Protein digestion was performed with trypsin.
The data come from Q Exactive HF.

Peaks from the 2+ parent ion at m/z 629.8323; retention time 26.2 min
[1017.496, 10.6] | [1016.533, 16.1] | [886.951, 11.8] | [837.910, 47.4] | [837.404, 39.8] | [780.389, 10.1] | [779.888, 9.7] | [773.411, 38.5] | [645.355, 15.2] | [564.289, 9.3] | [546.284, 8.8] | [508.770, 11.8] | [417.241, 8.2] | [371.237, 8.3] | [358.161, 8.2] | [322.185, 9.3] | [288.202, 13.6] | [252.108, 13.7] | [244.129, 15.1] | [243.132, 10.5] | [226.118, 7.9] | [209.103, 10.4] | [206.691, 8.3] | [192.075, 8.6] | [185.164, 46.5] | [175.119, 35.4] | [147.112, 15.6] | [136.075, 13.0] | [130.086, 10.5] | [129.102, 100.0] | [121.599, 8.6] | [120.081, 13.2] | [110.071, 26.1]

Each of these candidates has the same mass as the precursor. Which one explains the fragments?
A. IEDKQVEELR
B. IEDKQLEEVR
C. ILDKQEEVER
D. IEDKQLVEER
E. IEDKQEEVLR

A; IEDKQVEELR. How many b and y ions does each candidate match? 10 for A, 7 for B, 1 for C, 7 for D and 8 for E.

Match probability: 90%
Marked peaks: y_1 at 175.119 | y_2 at 288.202 | y_3 at 417.241 | y_4 at 546.284 | y_5 at 645.355 | y_6 at 773.411 | y_8 at 1016.533 | y_8^2 at 508.770 | b_2 at 243.132 | b_3 at 358.161 | y_9-18^2 at 564.289